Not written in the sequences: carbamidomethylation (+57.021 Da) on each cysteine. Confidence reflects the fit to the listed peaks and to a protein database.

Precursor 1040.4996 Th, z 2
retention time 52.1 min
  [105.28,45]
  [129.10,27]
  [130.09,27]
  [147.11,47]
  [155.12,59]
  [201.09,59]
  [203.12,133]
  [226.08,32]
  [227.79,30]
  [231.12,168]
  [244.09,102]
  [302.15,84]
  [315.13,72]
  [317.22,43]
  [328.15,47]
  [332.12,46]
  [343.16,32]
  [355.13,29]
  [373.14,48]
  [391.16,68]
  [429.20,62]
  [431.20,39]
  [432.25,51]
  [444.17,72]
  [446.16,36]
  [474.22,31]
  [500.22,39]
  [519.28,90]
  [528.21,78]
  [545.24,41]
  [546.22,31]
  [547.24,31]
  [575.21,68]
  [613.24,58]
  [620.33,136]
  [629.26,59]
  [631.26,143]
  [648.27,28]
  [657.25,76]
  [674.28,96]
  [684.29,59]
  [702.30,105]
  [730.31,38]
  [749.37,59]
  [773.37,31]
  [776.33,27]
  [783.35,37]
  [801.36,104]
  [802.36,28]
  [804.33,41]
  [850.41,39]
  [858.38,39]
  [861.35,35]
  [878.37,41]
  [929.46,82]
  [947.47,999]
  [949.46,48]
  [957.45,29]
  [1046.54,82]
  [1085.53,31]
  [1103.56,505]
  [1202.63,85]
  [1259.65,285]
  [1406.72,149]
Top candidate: VMAENEFGVGVPTETSDAVK
Match probability: 0.99
Mods: none; Formula: C89H142N22O33S; Explained intensity: 77%; Backbone bonds with an ion: 15 of 19; Organism: Mus musculus; Observed mass: 2078.985 Da; Order not fixed by the main ion series: V1-M2, E4-N5, S16-D17, A18-V19
Peak identities: y1 147.11, y3 317.22, y5 519.28, y6 620.33, y7 749.37, y8 850.41, y9 947.47, y10 1046.54, y11 1103.56, y12 1202.63, y13 1259.65, y14 1406.72, b2 231.12, b3 302.15, b5 545.24, b6 674.28, b8 878.37, y1-H2O 129.10, y1-NH3 130.09, y9-H2O 929.46, b5-NH3 528.21, b6-NH3 657.25, b8-NH3 861.35, a2 203.12, int AE 201.09, int EN-H2O 226.08, int EN 244.09, int AEN 315.13, int PTE 328.15, int MAE 332.12, int ENE-H2O 355.13, int ENE 373.14, int NEF 391.16, int PTET 429.20, int AENE 444.17, int PTETSD 631.26

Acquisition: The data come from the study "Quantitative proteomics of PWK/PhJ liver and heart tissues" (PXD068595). The sample under study is from Mus musculus. Recorded for this sample: strain: PWK/PhJ; material: heart. Digestion: trypsin. The instrument in this experiment was Orbitrap Exploris 480; ions were fragmented by HCD.